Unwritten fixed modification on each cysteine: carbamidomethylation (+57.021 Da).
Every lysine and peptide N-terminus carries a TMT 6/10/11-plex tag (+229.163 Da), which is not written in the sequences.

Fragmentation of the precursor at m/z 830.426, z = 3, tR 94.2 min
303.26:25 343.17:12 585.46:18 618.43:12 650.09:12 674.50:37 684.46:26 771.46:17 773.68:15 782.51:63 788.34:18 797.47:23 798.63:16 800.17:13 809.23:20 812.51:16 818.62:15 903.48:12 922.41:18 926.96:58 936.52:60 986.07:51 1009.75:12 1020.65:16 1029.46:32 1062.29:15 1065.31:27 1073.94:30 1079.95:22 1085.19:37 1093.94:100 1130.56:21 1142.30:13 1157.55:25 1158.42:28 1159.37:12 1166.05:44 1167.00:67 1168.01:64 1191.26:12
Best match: LQNVLESERENCGLVSEQR - 99%
Share of listed intensity explained: 57% | Bonds covered: 13 of 18 | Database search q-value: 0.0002 | Source protein: Sodium channel and clathrin linker 1 (SCLT1, Q96NL6)
Labelled peaks: 1093.94 -> b17++, 782.51 -> y13++, 936.52 -> b14++, 986.07 -> b15++, 674.50 -> y11++, 1085.19 -> b17-H2O++, 1029.46 -> b16++, 1073.94 -> y18++, 1158.42 -> b18++, 684.46 -> b4, 303.26 -> y2, 797.47 -> b5, 788.34 -> y7, 585.46 -> b3, 771.46 -> b11++ or y7-NH3, 1020.65 -> b16-H2O++, 798.63 -> b5 iso1, 903.48 -> y15++, 650.09 -> b9++, 343.17 -> b1, 618.43 -> y5

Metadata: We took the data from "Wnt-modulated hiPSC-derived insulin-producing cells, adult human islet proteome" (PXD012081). Source species: Homo sapiens. Experimental condition: run type: fraction series; material: hiPSC-derived pancreatic endocrine cells and adult pancreatic islets (mixed in TMT pool); extract: basic pH reversed-phase peptide fraction. enzyme=trypsin. MS2 spectra: CID, acquired on Orbitrap Fusion. Fragment tolerance: 0.5 m/z.